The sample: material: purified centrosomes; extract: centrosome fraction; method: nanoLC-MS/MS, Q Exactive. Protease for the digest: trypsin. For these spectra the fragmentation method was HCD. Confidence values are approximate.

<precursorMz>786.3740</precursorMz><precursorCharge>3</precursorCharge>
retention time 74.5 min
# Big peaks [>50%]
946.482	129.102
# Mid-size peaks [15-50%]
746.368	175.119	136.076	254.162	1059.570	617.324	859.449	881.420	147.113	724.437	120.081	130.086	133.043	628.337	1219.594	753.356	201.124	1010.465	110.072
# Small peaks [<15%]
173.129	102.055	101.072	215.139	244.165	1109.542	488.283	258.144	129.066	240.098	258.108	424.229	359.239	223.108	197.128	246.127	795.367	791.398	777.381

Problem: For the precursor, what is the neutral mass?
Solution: 2356.100 Da, from (m/z − 1.00728) × 3.

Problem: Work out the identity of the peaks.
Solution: 101.072 Imm-Q, 102.055 Imm-E, 133.043 Imm-C(cam), 136.076 Imm-Y, 173.129 int. LS-28, 175.119 y(1), 201.124 int. LS, 240.098 int. QE-18, 258.108 int. QE, 359.239 y(3), 488.283 y(4), 617.324 y(5), 746.368 y(6), 753.356 b(6), 859.449 y(7), 881.420 b(7), 946.482 y(8), 1010.465 b(8), 1059.570 y(9), 1219.594 y(10)

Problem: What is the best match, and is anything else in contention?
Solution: KLSNM(ox)YQEQC(cam)ISLEEELAR
Confidence: very strong, 99%

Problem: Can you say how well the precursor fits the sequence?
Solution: The theoretical value, m/z 786.3752, yields a relative error of -1.6 ppm.

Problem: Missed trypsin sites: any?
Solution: Total missed: 1 (after K1).

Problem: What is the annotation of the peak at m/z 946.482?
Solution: The ion y(8) gives the peak at m/z 946.482; it corresponds to the last 8 residues (SLEEELAR), charge 1+.

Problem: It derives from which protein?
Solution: Coiled-coil domain-containing protein 77 (CCDC77, Q9BR77), residues 358 to 376.